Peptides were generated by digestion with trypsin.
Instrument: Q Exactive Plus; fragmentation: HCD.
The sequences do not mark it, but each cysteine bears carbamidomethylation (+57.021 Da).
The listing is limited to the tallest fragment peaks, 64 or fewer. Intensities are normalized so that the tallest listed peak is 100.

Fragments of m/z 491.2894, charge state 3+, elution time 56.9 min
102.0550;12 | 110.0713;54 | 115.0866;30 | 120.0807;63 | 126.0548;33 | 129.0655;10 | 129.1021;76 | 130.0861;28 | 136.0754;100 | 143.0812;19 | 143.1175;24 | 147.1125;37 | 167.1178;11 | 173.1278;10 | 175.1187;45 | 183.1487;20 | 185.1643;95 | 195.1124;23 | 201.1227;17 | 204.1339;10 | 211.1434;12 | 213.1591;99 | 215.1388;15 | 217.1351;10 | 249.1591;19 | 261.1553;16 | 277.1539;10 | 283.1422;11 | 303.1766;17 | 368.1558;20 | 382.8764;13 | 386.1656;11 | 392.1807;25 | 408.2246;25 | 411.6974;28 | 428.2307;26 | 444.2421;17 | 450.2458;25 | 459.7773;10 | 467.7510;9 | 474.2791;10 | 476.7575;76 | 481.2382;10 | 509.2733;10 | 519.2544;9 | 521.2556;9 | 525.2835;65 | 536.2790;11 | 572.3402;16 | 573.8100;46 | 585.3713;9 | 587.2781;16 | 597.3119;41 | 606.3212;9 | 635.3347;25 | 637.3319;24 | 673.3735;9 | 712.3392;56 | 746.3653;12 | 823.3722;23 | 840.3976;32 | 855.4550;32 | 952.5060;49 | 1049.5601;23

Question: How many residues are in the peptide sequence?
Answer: 14 residues long.

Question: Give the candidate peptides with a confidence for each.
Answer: VLLPPPPADKPAEK
Confidence: 0.99

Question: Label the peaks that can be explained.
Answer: 213.1591: b2, 185.1643: a2, 129.1021: y1-H2O, 476.7575: y9++, 525.2835: y10++, 952.5060: y9, 573.8100: y11++, 147.1125: y1, 855.4550: y8, 130.0861: y1-NH3, 428.2307: y8++, 1049.5601: y10, 444.2421: y4, 572.3402: y5, 382.8764: y11+++, 102.0550: imm(E), 509.2733: int PPADK, 467.7510: y9-H2O++, 606.3212: int PPPADK